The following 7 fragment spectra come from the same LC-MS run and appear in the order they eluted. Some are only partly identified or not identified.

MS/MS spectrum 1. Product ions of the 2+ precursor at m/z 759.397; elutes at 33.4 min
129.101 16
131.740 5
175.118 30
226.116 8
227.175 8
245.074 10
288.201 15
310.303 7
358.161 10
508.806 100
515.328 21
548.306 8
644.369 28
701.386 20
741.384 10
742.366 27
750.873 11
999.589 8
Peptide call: NC[+57.0215]MIKNLEVQLR
ID confidence: 90%
Alternative assignments: none close
Bond coverage: 5 of 11
Ion assignments: 175.118 -> y1; 288.201 -> y2; 515.328 -> y4; 644.369 -> y5; 999.589 -> y8

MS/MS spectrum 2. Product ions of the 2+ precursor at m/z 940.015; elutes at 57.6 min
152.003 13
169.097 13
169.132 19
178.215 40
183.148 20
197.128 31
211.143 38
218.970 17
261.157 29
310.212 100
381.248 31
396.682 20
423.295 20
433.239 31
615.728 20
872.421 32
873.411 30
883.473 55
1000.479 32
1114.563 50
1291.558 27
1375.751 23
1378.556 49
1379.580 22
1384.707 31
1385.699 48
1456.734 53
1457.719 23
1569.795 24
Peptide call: IPVIAVD[-18.0106]SDKNQLATANK
ID confidence: 15%
Alternative assignments: IPVIAVDSD[-18.0106]KNQLATANK (prob. 15%)
Ion assignments (best match): 169.132 -> int(PV-CO); 183.148 -> a2; 197.128 -> int(PV); 211.143 -> b2; 261.157 -> y2; 310.212 -> b3; 381.248 -> int(PVIA); 423.295 -> b4; 433.239 -> y4; 883.473 -> y17^2; 1375.751 -> b13; 1385.699 -> y13; 1456.734 -> y14

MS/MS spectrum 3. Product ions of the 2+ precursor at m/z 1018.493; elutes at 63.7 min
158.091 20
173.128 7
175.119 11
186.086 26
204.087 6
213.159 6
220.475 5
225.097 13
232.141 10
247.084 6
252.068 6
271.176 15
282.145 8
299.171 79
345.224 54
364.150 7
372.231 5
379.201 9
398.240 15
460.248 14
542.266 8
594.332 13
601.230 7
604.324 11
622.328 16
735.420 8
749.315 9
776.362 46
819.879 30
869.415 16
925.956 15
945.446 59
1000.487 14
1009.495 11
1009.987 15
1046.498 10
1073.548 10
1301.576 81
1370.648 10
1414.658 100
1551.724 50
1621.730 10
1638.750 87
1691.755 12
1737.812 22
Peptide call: NALVSHLD[-18.0106]GTTPVC[+57.0215]EDIGR
ID confidence: 60%
Alternative assignments: NALVSHLDGT[-18.0106]TPVC[+57.0215]EDIGR (prob. 25%)
Ion assignments (best match): 158.091 -> a2; 175.119 -> y1; 186.086 -> b2; 213.159 -> int(LV); 225.097 -> int(SH); 232.141 -> y2; 271.176 -> a3; 282.145 -> b3-NH3; 299.171 -> b3; 345.224 -> y3; 398.240 -> b4; 460.248 -> y4; 594.332 -> a6; 601.230 -> int(PVC[+57.0215]ED); 604.324 -> b6-H2O; 622.328 -> b6; 735.420 -> b7; 749.315 -> y6; 776.362 -> y14^2; 819.879 -> y15^2; 869.415 -> y16^2; 925.956 -> y17^2; 945.446 -> y8; 1009.495 -> parent-H2O^2; 1009.987 -> parent-NH3^2; 1046.498 -> y9; 1073.548 -> b11-H2O; 1301.576 -> y12; 1414.658 -> y13; 1551.724 -> y14; 1621.730 -> y15-NH3; 1638.750 -> y15; 1691.755 -> b16; 1737.812 -> y16

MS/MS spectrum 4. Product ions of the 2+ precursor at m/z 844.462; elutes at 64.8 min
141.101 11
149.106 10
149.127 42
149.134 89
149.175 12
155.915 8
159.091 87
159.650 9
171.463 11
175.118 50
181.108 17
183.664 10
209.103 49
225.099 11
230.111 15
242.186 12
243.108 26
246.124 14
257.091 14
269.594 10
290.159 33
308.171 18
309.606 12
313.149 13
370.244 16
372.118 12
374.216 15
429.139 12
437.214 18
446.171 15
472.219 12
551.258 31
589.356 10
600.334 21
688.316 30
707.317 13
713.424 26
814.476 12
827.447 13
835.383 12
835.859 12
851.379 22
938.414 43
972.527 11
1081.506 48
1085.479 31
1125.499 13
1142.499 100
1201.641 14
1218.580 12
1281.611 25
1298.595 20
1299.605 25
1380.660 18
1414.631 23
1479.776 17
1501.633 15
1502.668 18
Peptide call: LKQTEITSATQNQLL
ID confidence: 85%
Alternative assignments: none close
Bond coverage: 6 of 14
Ion assignments: 242.186 -> b2; 370.244 -> b3; 600.334 -> b5; 713.424 -> b6; 972.527 -> b9; 1201.641 -> b11

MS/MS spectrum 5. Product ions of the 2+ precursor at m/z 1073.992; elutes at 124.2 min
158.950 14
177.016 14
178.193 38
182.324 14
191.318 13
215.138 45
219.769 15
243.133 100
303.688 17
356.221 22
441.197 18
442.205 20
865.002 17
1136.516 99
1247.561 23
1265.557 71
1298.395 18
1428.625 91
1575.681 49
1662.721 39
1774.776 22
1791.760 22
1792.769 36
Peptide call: IEIESFYEGED[-18.0106]FSETLTR
ID confidence: 15%
Alternative assignments: IEIESFYEGEDFSET[-18.0106]LTR (prob. 5%); IEIESFYEGEDFSETLT[-18.0106]R (prob. 5%)
Ion assignments (best match): 215.138 -> a2; 243.133 -> b2; 1136.516 -> y10; 1265.557 -> y11; 1428.625 -> y12; 1575.681 -> y13; 1662.721 -> y14; 1791.760 -> y15; 1792.769 -> y15 M+1

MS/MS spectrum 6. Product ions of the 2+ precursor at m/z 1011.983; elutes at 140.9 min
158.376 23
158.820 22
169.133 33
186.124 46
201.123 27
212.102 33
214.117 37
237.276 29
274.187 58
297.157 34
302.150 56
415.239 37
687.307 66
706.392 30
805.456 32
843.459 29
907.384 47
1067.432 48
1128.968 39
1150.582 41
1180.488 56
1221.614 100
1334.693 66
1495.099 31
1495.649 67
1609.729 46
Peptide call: LMGILSDLLC[+57.0215]GYPEGGGS[+27.9949]R
ID confidence: 35%
Alternative assignments: none close
Ion assignments: 302.150 -> b3; 415.239 -> b4; 687.307 -> y7; 843.459 -> b8; 907.384 -> y9; 1067.432 -> y10; 1180.488 -> y11; 1495.649 -> y14

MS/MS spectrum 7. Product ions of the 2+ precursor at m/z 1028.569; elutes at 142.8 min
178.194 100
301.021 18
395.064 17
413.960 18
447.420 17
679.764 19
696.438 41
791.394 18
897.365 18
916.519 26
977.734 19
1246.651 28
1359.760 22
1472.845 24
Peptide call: KQDPNAPPQNRIPLPELK at M+1
ID confidence: 35%
Alternative assignments: none close
Ion assignments: 696.438 -> y6; 1246.651 -> b11; 1472.845 -> y13

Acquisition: Origin (species): Homo sapiens. Sample conditions: material: retinal pigment epithelium, organelle-enriched fraction; clinical group: no AMD (Minnesota Grading System stage 1). The digesting enzyme was trypsin. Spectrometer: Orbitrap Fusion Lumos.